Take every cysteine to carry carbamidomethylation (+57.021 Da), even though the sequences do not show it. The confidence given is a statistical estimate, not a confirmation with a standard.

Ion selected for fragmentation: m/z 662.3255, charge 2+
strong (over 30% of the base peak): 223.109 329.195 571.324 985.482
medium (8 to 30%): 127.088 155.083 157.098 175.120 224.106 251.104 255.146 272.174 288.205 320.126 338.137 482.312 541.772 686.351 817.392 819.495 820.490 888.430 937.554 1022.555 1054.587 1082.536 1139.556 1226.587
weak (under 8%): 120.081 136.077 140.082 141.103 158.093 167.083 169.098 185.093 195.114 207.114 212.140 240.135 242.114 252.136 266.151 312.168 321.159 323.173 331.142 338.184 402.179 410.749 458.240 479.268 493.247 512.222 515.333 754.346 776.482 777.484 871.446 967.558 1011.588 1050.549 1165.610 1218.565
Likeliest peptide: PSGPPAMDLEGPR
Conf.: firm, 99%
Mods: none
Molecular formula: C56H90N16O19S
Precursor error: +5.7 ppm
Measured neutral mass: 1322.636 Da
Order not shown by the fragments: none
Assigned peaks: [(127.088, "internal-GP-CO"), (141.103, "internal-PA-CO"), (155.083, "internal-GP"), (157.098, "a2"), (158.093, "y1-NH3"), (167.083, "b2-H2O"), (169.098, "internal-PA"), (175.120, "y1"), (185.093, "b2"), (195.114, "internal-PP"), (224.106, "b3-H2O"), (242.114, "b3"), (252.136, "internal-GPP"), (255.146, "y2-NH3"), (266.151, "internal-PPA"), (272.174, "y2"), (312.168, "y3-NH3"), (321.159, "b4-H2O"), (323.173, "internal-GPPA"), (329.195, "y3"), (458.240, "y4"), (493.247, "y9²⁺"), (512.222, "internal-PPAMD"), (541.772, "y10²⁺"), (571.324, "y5"), (686.351, "y6"), (817.392, "y7"), (888.430, "y8"), (985.482, "y9"), (1082.536, "y10"), (1139.556, "y11"), (1226.587, "y12")]

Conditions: The biological material was derived from Homo sapiens. The fragmentation method was HCD.